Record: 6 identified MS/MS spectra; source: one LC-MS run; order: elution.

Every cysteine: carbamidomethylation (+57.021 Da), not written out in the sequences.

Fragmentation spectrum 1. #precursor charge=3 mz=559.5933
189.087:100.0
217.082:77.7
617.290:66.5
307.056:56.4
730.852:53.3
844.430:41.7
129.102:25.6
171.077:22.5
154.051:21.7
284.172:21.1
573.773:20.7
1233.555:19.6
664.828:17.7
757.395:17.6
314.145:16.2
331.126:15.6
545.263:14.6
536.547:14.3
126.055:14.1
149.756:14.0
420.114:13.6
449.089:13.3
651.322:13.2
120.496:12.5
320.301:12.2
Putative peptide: SEGGISGGGMSGGSGSKHK (prob. 90%)
Precursor mass error: -0.2 ppm | Intensity explained: 69% | Precursor neutral mass: 1675.758 Da
Labelled peaks: y1-H2O at 129.10, a2 at 189.09, b2 at 217.08, y2 at 284.17, b4 at 331.13, y12²⁺ at 545.26, y13²⁺ at 573.77, y14²⁺ at 617.29, y15-H2O²⁺ at 664.83, y17²⁺ at 730.85, y8 at 757.40, y9 at 844.43, y14 at 1233.56

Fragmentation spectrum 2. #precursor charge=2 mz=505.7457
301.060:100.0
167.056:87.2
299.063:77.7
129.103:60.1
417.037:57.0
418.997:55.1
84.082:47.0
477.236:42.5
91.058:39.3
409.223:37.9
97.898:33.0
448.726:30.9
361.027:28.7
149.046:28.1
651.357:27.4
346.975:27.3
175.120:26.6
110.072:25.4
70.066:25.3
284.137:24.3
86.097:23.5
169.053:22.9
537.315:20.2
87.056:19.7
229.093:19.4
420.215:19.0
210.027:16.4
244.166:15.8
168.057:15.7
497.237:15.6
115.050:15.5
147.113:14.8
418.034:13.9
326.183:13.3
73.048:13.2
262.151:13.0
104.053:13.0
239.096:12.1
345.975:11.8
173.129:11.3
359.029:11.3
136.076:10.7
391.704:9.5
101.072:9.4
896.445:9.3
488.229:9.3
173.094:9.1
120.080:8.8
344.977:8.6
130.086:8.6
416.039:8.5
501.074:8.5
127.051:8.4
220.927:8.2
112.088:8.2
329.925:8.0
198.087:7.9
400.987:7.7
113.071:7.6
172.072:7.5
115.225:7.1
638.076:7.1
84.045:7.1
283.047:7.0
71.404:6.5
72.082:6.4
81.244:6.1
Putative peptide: GGGGMNKFSR (prob. 99%)
Precursor mass error: +0.5 ppm | Intensity explained: 28% | Precursor neutral mass: 1009.477 Da
Labelled peaks: immonium K-NH3 at 84.08, a2 at 87.06, immonium M at 104.05, immonium R-NH3 at 112.09, b2 at 115.05, immonium F at 120.08, b3 at 172.07, y1 at 175.12, b4 at 229.09, y2 at 262.15, y5²⁺ at 326.18, y6²⁺ at 391.70, y3 at 409.22, y7²⁺ at 420.22, y8²⁺ at 448.73, y9²⁺ at 477.24, prec-NH3²⁺ at 497.24, y4 at 537.32, y5 at 651.36, y8 at 896.45

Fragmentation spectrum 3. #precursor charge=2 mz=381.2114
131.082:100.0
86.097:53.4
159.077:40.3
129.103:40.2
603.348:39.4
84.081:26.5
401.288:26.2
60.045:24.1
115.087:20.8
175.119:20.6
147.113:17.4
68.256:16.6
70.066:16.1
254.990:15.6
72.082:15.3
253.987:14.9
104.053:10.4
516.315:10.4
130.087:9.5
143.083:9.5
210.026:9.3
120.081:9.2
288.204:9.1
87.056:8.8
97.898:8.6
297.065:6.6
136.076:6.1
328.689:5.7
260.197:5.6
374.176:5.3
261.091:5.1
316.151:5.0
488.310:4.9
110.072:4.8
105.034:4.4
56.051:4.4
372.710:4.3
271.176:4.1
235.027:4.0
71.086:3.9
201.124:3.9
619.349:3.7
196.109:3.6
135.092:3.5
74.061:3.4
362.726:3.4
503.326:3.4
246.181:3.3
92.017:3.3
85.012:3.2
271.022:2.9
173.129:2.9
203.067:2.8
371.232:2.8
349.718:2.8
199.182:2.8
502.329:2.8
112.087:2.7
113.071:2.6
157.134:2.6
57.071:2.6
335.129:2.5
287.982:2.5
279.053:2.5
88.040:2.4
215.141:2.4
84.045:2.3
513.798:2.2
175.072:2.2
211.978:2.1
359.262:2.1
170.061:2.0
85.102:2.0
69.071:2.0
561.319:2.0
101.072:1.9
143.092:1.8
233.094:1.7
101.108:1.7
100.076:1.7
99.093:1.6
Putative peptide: SASDLLR (prob. 95%)
Precursor mass error: +0.4 ppm | Intensity explained: 46% | Precursor neutral mass: 760.408 Da
Labelled peaks: a1 at 60.05, immonium L/I at 86.10, immonium D at 88.04, immonium R-NH3 at 112.09, a2 at 131.08, b2 at 159.08, internal-SD-CO at 175.07, y1 at 175.12, internal-SD at 203.07, y2-NH3 at 271.18, y2 at 288.20, internal-SDL at 316.15, y6-H2O²⁺ at 328.69, y3 at 401.29, y4 at 516.32, y5 at 603.35

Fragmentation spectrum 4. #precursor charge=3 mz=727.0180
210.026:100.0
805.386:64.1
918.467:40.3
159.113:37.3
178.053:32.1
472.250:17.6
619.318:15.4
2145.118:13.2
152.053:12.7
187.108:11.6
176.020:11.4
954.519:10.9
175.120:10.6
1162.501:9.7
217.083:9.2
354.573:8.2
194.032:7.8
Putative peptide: VSEKTANMEDGVLGEFPAER (prob. 90%)
Precursor mass error: +2.7 ppm | Intensity explained: 52% | Precursor neutral mass: 2178.032 Da
Labelled peaks: a2 at 159.11, y1 at 175.12, b2 at 187.11, internal-SE at 217.08, y4 at 472.25, y5 at 619.32, y7 at 805.39, y8 at 918.47, b11 at 1162.50

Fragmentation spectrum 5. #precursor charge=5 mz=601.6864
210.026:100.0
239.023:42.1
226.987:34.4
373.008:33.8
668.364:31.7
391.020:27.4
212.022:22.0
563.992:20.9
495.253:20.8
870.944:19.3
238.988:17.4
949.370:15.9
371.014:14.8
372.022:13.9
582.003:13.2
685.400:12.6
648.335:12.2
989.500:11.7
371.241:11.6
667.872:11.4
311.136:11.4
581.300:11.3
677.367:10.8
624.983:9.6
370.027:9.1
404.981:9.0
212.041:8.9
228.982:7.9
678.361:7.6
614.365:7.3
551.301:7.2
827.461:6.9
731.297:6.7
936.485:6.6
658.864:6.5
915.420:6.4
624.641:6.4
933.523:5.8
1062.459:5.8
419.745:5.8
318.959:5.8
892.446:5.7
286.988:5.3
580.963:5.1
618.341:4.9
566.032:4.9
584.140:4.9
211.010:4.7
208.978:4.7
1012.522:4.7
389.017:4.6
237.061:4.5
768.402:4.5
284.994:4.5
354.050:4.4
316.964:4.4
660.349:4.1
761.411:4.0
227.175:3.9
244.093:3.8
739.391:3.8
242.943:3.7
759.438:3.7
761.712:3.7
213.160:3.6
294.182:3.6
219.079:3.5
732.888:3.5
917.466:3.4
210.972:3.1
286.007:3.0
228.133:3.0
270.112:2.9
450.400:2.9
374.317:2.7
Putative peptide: SMDGARDSEIAMGGYQPHHLSHRQPAR (prob. 90%)
Precursor mass error: +0.5 ppm | Intensity explained: 14% | Precursor neutral mass: 3003.396 Da
Labelled peaks: b2 at 219.08, y9²⁺ at 551.30, y15³⁺ at 580.96, y16³⁺ at 624.64, y17³⁺ at 648.34, y11²⁺ at 668.36, y15²⁺ at 870.94, b9 at 949.37, b10 at 1062.46

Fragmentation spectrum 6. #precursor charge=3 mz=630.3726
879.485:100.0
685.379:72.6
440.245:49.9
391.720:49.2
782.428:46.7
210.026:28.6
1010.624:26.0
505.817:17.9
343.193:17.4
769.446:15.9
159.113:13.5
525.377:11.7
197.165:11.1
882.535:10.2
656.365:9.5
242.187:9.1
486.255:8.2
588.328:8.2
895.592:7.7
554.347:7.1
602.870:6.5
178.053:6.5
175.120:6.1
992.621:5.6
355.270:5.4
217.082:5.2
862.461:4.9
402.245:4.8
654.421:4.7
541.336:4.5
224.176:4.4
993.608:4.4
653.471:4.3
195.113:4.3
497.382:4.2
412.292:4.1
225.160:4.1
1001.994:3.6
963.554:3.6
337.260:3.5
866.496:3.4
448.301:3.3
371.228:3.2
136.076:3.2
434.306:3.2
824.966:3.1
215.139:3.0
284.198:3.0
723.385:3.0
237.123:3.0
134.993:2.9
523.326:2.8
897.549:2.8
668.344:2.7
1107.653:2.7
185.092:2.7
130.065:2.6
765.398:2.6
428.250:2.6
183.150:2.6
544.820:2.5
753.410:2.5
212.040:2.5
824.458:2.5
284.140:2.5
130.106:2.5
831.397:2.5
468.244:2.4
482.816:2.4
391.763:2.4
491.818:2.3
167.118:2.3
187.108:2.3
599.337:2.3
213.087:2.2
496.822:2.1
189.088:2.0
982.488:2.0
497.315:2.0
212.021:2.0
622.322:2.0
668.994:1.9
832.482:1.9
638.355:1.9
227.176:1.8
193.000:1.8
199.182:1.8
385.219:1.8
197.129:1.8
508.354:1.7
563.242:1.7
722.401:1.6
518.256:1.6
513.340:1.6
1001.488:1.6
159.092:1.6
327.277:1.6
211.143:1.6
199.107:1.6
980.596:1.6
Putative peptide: KLLGLKELDPPPWLNR (prob. 99%)
Precursor mass error: +1.3 ppm | Intensity explained: 72% | Precursor neutral mass: 1888.096 Da
Labelled peaks: immonium W at 159.09, internal-PP-CO at 167.12, y1 at 175.12, internal-DP-CO at 185.09, internal-PP at 195.11, internal-LL-CO at 199.18, internal-DP at 213.09, b2-H2O at 224.18, b2-NH3 at 225.16, internal-LL at 227.18, b2 at 242.19, internal-PW at 284.14, internal-LLG at 284.20, a3 at 327.28, b3-H2O at 337.26, y5²⁺ at 343.19, b3 at 355.27, internal-LKE at 371.23, y3-NH3 at 385.22, y6²⁺ at 391.72, b7²⁺ at 391.76, y3 at 402.25, b4 at 412.29, internal-GLKE at 428.25, y7²⁺ at 440.25, b8²⁺ at 448.30, internal-KELD at 486.26, a5 at 497.38, b9²⁺ at 505.82, b5-NH3 at 508.35, b5 at 525.38, b10²⁺ at 554.35, y4 at 588.33, b11²⁺ at 602.87, b6 at 653.47, y5 at 685.38, y6-NH3 at 765.40, y6 at 782.43, y14²⁺ at 824.46, y14²⁺ iso1 at 824.97, y7-NH3 at 862.46, y7 at 879.49, b8 at 895.59, b9-H2O at 992.62, b9-NH3 at 993.61, b9 at 1010.62

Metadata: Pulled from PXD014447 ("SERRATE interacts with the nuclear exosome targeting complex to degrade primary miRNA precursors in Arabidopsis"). The origin of the sample is Arabidopsis thaliana. Flowers ground in liquid nitrogen, lysed, anti-GFP or anti-FLAG magnetic microbead IP (μMACS), elution, trypsin digestion; nanoLC-MS/MS on EASY-nanoLC-1000 with Q Exactive Plus; Mascot/Proline, spectral counting. Digestion enzyme: trypsin.